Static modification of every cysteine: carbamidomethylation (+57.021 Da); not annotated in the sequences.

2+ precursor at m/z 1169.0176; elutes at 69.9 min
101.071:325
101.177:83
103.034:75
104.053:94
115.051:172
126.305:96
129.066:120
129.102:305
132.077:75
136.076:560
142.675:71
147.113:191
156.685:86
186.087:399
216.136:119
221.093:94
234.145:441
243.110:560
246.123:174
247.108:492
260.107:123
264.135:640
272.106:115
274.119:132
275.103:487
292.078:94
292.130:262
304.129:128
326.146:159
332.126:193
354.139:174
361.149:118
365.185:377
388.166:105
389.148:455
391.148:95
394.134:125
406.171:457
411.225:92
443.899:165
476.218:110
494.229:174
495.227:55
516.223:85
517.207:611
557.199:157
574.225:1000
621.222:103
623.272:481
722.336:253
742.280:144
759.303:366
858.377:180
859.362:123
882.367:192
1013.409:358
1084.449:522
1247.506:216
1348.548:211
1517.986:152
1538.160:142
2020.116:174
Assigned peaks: 101.071 (a1), 104.053 (immonium M), 115.051 (int(GG)), 129.066 (int(GA)), 129.102 (y1-H2O), 136.076 (immonium Y), 147.113 (y1), 186.087 (int(GQ)), 216.136 (y2-H2O), 221.093 (int(YG)), 234.145 (y2), 243.110 (int(GGQ)), 260.107 (int(CV)), 264.135 (a2), 274.119 (b2-H2O), 275.103 (b2-NH3), 292.078 (int(MC)), 292.130 (b2), 332.126 (b3-NH3), 365.185 (y3), 388.166 (b4-H2O), 389.148 (b4-NH3), 391.148 (int(MCV)), 406.171 (b4), 476.218 (y4-H2O), 494.229 (y4), 516.223 (b5-H2O), 517.207 (b5-NH3), 574.225 (b6-NH3), 623.272 (y5), 722.336 (y6), 759.303 (b8-H2O), 858.377 (b9-H2O), 859.362 (b9-NH3), 882.367 (y7), 1013.409 (y8), 1084.449 (y9), 1247.506 (y10), 1348.548 (y11)
Plausible peptides:
1. QYGGQGADVLTYAMCVEEMSK (confidence 0.99)
Mods: only the fixed ones
Elemental formula: C98H153N25O35S3
Precursor error: +3.6 ppm
Intensity explained: 79%
Bonds covered: 13 of 20
Protein: Cyclohex-1-ene-1-carbonyl-CoA dehydrogenase (HMPREF9195_00088, A0AA87THK4)
Position in protein: 58-78
Residues whose order the peaks leave open: Q1-Y2, Q5-L10

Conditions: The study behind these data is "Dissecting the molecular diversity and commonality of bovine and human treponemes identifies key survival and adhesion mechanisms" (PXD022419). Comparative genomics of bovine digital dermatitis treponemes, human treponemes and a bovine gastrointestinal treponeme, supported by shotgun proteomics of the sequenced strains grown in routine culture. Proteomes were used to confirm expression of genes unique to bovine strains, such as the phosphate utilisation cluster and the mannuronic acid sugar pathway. The sample: material: cell pellet. enzyme=trypsin. MS instrument: Q Exactive.